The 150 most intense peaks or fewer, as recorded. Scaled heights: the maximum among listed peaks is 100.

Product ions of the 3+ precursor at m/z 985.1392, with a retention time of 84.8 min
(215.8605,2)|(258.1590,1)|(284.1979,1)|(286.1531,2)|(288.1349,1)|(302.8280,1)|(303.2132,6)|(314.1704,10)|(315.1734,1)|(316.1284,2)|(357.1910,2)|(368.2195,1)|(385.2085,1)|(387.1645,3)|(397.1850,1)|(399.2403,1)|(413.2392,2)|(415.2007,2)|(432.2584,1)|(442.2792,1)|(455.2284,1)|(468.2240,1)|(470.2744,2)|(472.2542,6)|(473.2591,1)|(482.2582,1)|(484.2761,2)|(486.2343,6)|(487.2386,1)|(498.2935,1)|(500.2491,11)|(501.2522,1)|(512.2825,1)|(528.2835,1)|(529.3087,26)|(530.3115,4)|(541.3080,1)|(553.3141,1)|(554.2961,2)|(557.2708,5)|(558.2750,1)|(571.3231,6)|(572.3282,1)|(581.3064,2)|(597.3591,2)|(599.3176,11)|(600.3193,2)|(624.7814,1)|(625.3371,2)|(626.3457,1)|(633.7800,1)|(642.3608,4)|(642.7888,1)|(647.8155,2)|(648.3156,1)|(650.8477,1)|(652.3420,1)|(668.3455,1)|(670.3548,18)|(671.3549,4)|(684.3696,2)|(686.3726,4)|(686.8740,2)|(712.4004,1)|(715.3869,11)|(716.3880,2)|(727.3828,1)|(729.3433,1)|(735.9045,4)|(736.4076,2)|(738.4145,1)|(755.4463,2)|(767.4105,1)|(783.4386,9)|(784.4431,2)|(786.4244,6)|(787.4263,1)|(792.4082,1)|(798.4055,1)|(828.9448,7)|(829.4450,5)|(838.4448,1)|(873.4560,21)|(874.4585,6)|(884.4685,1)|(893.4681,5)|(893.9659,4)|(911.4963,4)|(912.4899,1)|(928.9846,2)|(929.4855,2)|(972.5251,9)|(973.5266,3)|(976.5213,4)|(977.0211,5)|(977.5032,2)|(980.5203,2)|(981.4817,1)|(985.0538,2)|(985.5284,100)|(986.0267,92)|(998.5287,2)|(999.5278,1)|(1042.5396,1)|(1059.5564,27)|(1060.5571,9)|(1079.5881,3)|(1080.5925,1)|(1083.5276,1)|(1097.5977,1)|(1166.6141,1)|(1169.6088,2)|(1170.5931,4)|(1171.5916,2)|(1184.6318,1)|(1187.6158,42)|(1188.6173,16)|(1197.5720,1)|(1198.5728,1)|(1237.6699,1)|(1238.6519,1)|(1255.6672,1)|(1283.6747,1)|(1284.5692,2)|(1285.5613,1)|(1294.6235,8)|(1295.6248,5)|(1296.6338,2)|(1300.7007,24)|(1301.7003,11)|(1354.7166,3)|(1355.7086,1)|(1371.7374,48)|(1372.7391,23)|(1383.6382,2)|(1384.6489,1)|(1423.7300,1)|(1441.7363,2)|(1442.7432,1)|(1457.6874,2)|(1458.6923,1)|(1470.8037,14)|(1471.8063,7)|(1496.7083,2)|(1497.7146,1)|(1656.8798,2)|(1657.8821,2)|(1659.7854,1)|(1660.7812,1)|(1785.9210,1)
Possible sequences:
1) GSAVIHTDEASSEVLYPNYQSC(+57.02)WVLK (prob. 90%)
Chemical formula: C131H197N33O43S | Calculated mass: 2952.3964 Da | Precursor mass error: -0.2 ppm | Intensity explained: 5% | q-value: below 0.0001 | Source protein: Lysophosphatidic acid phosphatase type 6 (Acp6, Q8BP40) | Location: 179-204 | Species: Mus musculus | Precursor neutral mass: 2952.396 Da | Order not shown by the fragments: G1-E13, Y19-Q20, S21-K26
Assignments: y10 = 1294.6235; y10 isotope = 1295.6248; y10++ = 647.8155; b13 = 1284.5692; b14 = 1383.6382; y10 2nd isotope = 1296.6338; y11 = 1457.6874; b13-H2O++ = 633.7800; b16 = 1659.7854; y11 isotope = 1458.6923; b14 isotope = 1384.6489; y10++ isotope = 648.3156; b13++ = 642.7888; y11++ = 729.3433; y9 = 1197.5720; b16 isotope = 1660.7812; y9 isotope = 1198.5728; y6 = 792.4082; y8 = 1083.5276
Probably mixed in: LAEWVAIQSVSAWPEKR/2 at m/z 985.53, with y2 = 303.2132; b3 = 314.1704; y3 = 432.2584; b4 = 500.2491; y4 = 529.3087; b5 = 599.3176; b6 = 670.3548; y5 = 715.3869; b7 = 783.4386; y6 = 786.4244; y7 = 873.4560; b8 = 911.4963; y8 = 972.5251; b9 = 998.5287; y9 = 1059.5564; b10 = 1097.5977; b11 = 1184.6318; y10 = 1187.6158; b12 = 1255.6672; y11 = 1300.7007; y12 = 1371.7374; y13 = 1470.8037; y14 = 1656.8798; y15 = 1785.9210

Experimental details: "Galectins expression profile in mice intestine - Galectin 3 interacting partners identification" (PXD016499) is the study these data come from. The sample originates from Mus musculus. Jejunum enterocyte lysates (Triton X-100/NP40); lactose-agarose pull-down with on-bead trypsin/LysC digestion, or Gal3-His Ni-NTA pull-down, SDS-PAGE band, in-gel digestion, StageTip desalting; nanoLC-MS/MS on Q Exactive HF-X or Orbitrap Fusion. Recorded for this sample: strain: C57BL/6; material: jejunum enterocytes. enzyme=trypsin. The peptide ions were fragmented by HCD.